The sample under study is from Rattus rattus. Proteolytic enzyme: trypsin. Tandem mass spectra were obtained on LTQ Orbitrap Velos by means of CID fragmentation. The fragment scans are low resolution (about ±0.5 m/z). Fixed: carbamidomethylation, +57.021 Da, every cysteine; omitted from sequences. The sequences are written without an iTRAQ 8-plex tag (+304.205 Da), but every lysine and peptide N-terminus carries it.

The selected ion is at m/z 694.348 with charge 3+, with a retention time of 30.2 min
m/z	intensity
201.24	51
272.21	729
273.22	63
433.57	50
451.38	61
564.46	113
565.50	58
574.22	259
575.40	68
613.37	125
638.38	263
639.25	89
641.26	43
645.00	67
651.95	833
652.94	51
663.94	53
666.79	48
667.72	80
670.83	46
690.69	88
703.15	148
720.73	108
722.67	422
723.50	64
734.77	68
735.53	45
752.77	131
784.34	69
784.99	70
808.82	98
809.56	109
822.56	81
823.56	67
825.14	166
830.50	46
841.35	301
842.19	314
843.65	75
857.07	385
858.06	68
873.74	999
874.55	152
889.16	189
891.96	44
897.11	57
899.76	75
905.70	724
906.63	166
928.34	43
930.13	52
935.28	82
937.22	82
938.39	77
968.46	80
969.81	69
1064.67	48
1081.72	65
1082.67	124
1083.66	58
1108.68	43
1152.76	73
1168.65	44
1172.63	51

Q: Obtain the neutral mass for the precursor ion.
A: A neutral mass of 2080.022 Da follows from (m/z − 1.00728) × 3.

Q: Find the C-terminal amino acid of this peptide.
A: Residue: arginine (R).

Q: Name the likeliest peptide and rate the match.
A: GM[+15.9949]EARPM[+15.9949]ETEVLEPR [95%]

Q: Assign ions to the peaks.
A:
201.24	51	y3^2+
272.21	729	y2
273.22	63	unknown
433.57	50	unknown
451.38	61	unknown
564.46	113	unknown
565.50	58	unknown
574.22	259	y14^3+
575.40	68	unknown
613.37	125	y5
638.38	263	b3
639.25	89	b3 M+1
641.26	43	unknown
645.00	67	unknown
651.95	833	unknown
652.94	51	unknown
663.94	53	unknown
666.79	48	unknown
667.72	80	unknown
670.83	46	unknown
690.69	88	unknown
703.15	148	unknown
720.73	108	unknown
722.67	422	y12^2+
723.50	64	unknown
734.77	68	unknown
735.53	45	unknown
752.77	131	unknown
784.34	69	b11^2+
784.99	70	unknown
808.82	98	unknown
809.56	109	unknown
822.56	81	unknown
823.56	67	unknown
825.14	166	unknown
830.50	46	unknown
841.35	301	b12^2+
842.19	314	unknown
843.65	75	y7
857.07	385	unknown
858.06	68	unknown
873.74	999	unknown
874.55	152	unknown
889.16	189	unknown
891.96	44	unknown
897.11	57	unknown
899.76	75	unknown
905.70	724	b13^2+
906.63	166	unknown
928.34	43	unknown
930.13	52	unknown
935.28	82	unknown
937.22	82	unknown
938.39	77	unknown
968.46	80	unknown
969.81	69	unknown
1064.67	48	unknown
1081.72	65	unknown
1082.67	124	unknown
1083.66	58	unknown
1108.68	43	unknown
1152.76	73	unknown
1168.65	44	unknown
1172.63	51	unknown

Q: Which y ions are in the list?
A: y2, y3, y5, y7, y12 and y14.